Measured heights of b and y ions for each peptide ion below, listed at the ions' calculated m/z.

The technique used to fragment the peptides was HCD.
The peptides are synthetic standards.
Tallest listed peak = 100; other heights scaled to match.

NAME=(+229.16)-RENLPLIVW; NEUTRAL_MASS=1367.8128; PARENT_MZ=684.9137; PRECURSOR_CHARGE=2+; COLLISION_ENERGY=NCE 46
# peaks
  205.097 / 25% [y1]
  304.166 / 5% [y2]
  371.724 / 18% [b4^2]
  386.271 / 9% [b1]
  420.250 / 100% [b5^2]
  476.793 / 22% [b6^2]
  515.314 / 5% [b2]
  533.335 / 3% [b7^2]
  629.357 / 22% [b3]
  742.441 / 26% [b4]
  839.494 / 12% [b5]
  952.578 / 32% [b6]
  1065.662 / 3% [b7]

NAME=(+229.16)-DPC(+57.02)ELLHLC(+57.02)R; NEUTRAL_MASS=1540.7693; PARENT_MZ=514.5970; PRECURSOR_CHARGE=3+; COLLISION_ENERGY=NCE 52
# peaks
  175.119 / 24% [y1]
  293.150 / 6% [y4^2]
  335.150 / 15% [y2]
  345.197 / 100% [b1]
  442.250 / 15% [b2]
  448.234 / 24% [y3]
  585.293 / 13% [y4]
  602.281 / 20% [b3]
  698.377 / 5% [y5]
  731.323 / 18% [b4]
  811.461 / 1% [y6]
  844.407 / 2% [b5]

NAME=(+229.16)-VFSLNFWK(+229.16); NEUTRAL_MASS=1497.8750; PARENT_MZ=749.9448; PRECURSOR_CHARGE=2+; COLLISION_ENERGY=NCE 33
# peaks
  329.239 / 100% [b1]
  376.276 / 57% [y1]
  476.307 / 35% [b2]
  562.355 / 44% [y2]
  563.339 / 35% [b3]
  676.423 / 26% [b4]
  709.423 / 26% [y3]
  790.466 / 32% [b5]
  823.466 / 34% [y4]
  936.550 / 13% [y5]
  937.534 / 30% [b6]
  1023.582 / 25% [y6]
  1123.614 / 10% [b7]
  1170.651 / 47% [y7]

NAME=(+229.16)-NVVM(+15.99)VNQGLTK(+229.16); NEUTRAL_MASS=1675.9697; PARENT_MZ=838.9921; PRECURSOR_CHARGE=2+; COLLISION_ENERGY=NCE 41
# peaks
  344.213 / 100% [b1]
  376.276 / 38% [y1]
  443.282 / 82% [b2]
  477.323 / 33% [y2]
  542.350 / 56% [b3]
  590.407 / 9% [y3]
  647.429 / 23% [y4]
  689.385 / 8% [b4]
  775.488 / 8% [y5]
  788.454 / 2% [b5]
  889.530 / 14% [y6]
  902.497 / 1% [b6]
  988.599 / 6% [y7]

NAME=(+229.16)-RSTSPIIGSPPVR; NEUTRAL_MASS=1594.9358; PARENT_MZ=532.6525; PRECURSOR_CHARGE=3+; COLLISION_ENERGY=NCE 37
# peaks
  175.119 / 26% [y1]
  193.639 / 3% [b1^2]
  234.650 / 11% [y4^2]
  237.155 / 2% [b2^2]
  274.187 / 2% [y2]
  278.166 / 1% [y5^2]
  287.679 / 4% [b3^2]
  331.195 / 12% [b4^2]
  371.240 / 8% [y3]
  379.722 / 24% [b5^2]
  386.271 / 1% [b1]
  436.264 / 51% [b6^2]
  468.293 / 34% [y4]
  492.806 / 18% [b7^2]
  521.316 / 22% [b8^2]
  555.325 / 16% [y5]
  564.832 / 34% [b9^2]
  574.351 / 1% [b3]
  612.346 / 100% [y6]
  613.359 / 31% [b10^2]
  661.383 / 8% [b4]
  661.885 / 2% [b11^2]
  711.419 / 4% [b12^2]
  725.430 / 62% [y7]
  758.436 / 2% [b5]
  838.515 / 9% [y8]
  871.520 / 23% [b6]
  935.567 / 9% [y9]
  984.604 / 2% [b7]
  1022.599 / 2% [y10]
  1041.625 / 2% [b8]
  1123.647 / 1% [y11]
  1128.657 / 3% [b9]

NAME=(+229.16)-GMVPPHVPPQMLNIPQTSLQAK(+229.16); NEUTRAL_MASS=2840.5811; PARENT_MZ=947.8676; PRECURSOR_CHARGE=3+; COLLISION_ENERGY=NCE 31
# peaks
  376.276 / 9% [y1]
  418.232 / 3% [b2]
  424.736 / 12% [b6^2]
  447.313 / 6% [y2]
  474.270 / 3% [b7^2]
  517.301 / 38% [b3]
  551.327 / 9% [y8^2]
  575.371 / 9% [y3]
  614.353 / 3% [b4]
  688.456 / 6% [y4]
  700.873 / 6% [b11^2]
  757.415 / 6% [b12^2]
  775.488 / 9% [y5]
  814.436 / 25% [b13^2]
  848.465 / 47% [b6]
  870.978 / 16% [b14^2]
  876.535 / 9% [y6]
  947.533 / 62% [b7]
  948.035 / 94% [y15^2]
  1101.646 / 100% [y8]
  1214.731 / 6% [y9]
  1328.774 / 9% [y10]
  1441.858 / 3% [y11]

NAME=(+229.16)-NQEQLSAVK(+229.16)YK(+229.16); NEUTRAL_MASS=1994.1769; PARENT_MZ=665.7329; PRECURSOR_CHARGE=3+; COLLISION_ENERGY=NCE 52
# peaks
  344.213 / 100% [b1]
  376.276 / 47% [y1]
  472.272 / 60% [b2]
  539.339 / 34% [y2]
  601.314 / 63% [b3]
  729.373 / 46% [b4]
  842.457 / 15% [b5]
  896.597 / 4% [y3]
  929.489 / 14% [b6]
  1000.526 / 5% [b7]

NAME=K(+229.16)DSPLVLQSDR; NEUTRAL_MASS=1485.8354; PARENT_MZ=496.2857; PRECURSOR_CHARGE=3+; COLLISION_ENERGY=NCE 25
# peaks
  175.119 / 14% [y1]
  253.122 / 2% [y4^2]
  280.666 / 2% [b3^2]
  290.146 / 4% [y2]
  309.664 / 12% [y5^2]
  329.192 / 33% [b4^2]
  359.198 / 6% [y6^2]
  377.178 / 26% [y3]
  385.734 / 20% [b5^2]
  435.268 / 31% [b6^2]
  464.267 / 25% [y8^2]
  473.292 / 23% [b2]
  491.810 / 11% [b7^2]
  505.237 / 66% [y4]
  507.783 / 3% [y9^2]
  555.840 / 3% [b8^2]
  560.324 / 61% [b3]
  599.356 / 2% [b9^2]
  618.321 / 100% [y5]
  657.377 / 2% [b4]
  717.389 / 69% [y6]
  770.461 / 51% [b5]
  830.473 / 18% [y7]
  869.529 / 19% [b6]
  927.526 / 4% [y8]
  982.613 / 2% [b7]

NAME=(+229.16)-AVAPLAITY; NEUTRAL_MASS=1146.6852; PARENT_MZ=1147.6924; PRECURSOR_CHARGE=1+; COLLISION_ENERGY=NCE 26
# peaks
  283.129 / 1% [y2]
  301.207 / 9% [b1]
  400.276 / 32% [b2]
  471.313 / 100% [b3]
  568.366 / 5% [b4]
  677.387 / 22% [y6]
  681.450 / 33% [b5]
  748.424 / 8% [y7]
  752.487 / 70% [b6]
  847.492 / 1% [y8]
  865.571 / 70% [b7]
  966.619 / 27% [b8]

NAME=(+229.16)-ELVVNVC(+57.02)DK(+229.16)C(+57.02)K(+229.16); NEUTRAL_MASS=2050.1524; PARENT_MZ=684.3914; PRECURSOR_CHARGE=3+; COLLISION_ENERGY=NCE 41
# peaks
  359.213 / 100% [b1]
  376.276 / 23% [y1]
  447.286 / 48% [y3^2]
  472.297 / 99% [b2]
  504.799 / 4% [y4^2]
  536.306 / 31% [y2]
  571.365 / 91% [b3]
  584.815 / 8% [y5^2]
  634.349 / 6% [y6^2]
  670.434 / 42% [b4]
  691.370 / 9% [y7^2]
  740.904 / 12% [y8^2]
  758.434 / 2% [b9^2]
  784.477 / 38% [b5]
  790.439 / 8% [y9^2]
  838.449 / 2% [b10^2]
  846.981 / 7% [y10^2]
  883.545 / 12% [b6]
  893.564 / 14% [y3]
  1008.591 / 6% [y4]
  1043.576 / 3% [b7]
  1158.603 / 15% [b8]
  1168.622 / 14% [y5]
  1267.690 / 5% [y6]
  1381.733 / 9% [y7]
  1480.802 / 6% [y8]
  1579.870 / 1% [y9]